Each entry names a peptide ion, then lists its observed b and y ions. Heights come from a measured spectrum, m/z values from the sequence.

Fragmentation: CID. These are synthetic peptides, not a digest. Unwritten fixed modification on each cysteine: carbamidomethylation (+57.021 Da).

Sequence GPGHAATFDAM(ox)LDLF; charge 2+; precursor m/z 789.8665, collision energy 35
279.170 4 y2+
349.162 1 b4+
370.180 1 b8++
394.197 1 y3+
420.199 2 b5+
463.212 2 b10++
491.236 9 b6+
507.281 3 y4+
536.729 5 b11++
592.284 7 b7+
593.271 9 b12++
650.785 84 b13++
654.317 5 y5+
684.319 13 y12++
707.327 100 b14++
725.354 6 y6+
739.352 11 b8+
761.356 2 y14++
840.381 2 y7+
854.379 16 b9+
925.416 12 b10+
987.449 4 y8+
1072.452 15 b11+
1088.497 5 y9+
1159.534 1 y10+
1185.536 14 b12+
1230.571 1 y11+
1300.563 13 b13+
1367.630 1 y12+
1413.647 1 b14+
1424.651 1 y13+

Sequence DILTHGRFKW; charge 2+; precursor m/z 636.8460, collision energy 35
205.097 5 y1+
229.118 11 b2+
319.169 1 b6++
333.192 3 y2+
342.202 7 b3+
347.195 1 y5++
397.219 2 b7++
415.725 14 y6++
443.250 9 b4+
466.248 18 y7++
470.754 3 b8++
480.261 4 y3+
522.791 96 y8++
534.801 100 b9++
579.333 42 y9++
580.309 10 b5+
637.330 1 b6+
693.383 27 y5+
793.432 8 b7+
830.442 30 y6+
931.490 24 y7+
940.500 7 b8+
1044.574 8 y8+
1068.595 12 b9+

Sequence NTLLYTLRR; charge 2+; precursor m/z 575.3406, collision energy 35
175.119 26 y1+
216.098 30 b2+
273.180 1 y4++
329.182 36 b3+
331.220 4 y2+
354.711 7 y5++
411.253 16 y6++
442.266 13 b4+
444.304 6 y3+
467.795 27 y7++
488.285 2 b8++
518.319 15 y8++
545.352 25 y4+
605.329 2 b5+
706.377 2 b6+
708.415 37 y5+
819.461 1 b7+
821.499 21 y6+
934.583 7 y7+
975.562 100 b8+
1035.631 1 y8+